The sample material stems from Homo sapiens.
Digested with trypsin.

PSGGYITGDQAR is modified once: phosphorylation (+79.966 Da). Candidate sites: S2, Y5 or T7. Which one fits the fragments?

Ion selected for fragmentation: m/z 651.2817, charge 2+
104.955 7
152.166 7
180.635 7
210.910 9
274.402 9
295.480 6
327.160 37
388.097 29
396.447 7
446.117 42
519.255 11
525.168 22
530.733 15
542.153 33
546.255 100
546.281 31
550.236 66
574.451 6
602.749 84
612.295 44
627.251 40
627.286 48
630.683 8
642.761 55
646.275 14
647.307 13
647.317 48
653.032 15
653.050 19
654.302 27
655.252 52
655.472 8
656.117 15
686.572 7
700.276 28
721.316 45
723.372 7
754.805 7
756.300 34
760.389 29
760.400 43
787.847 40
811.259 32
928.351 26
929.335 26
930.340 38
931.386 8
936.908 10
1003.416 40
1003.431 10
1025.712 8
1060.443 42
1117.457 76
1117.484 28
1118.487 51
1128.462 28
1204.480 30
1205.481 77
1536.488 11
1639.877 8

Judged by y6 at 647.307, b6 at 655.252 and y7 at 760.400, the fit is to Y5 and not to T7. There is a fit between y9 2+ at 530.733, y9 at 1060.443 and y10 at 1117.457 and Y5, and none between y9 2+ at 530.733, y9 at 1060.443 and y10 at 1117.457 and S2. Assigned site Y5: PSGGY(ph)ITGDQAR.

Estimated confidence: secure, 99%
Peak identities:
- y9 2+, 530.733
- y5, 546.255
- y10-H2O 2+, 550.236
- y11 2+, 602.749
- a6, 627.251
- precursor-NH3 2+, 642.761
- y6, 647.307
- b6, 655.252
- b7, 756.300
- y7, 760.400
- b9, 928.351
- y8, 1003.431
- y9, 1060.443
- y10, 1117.457
- y11, 1204.480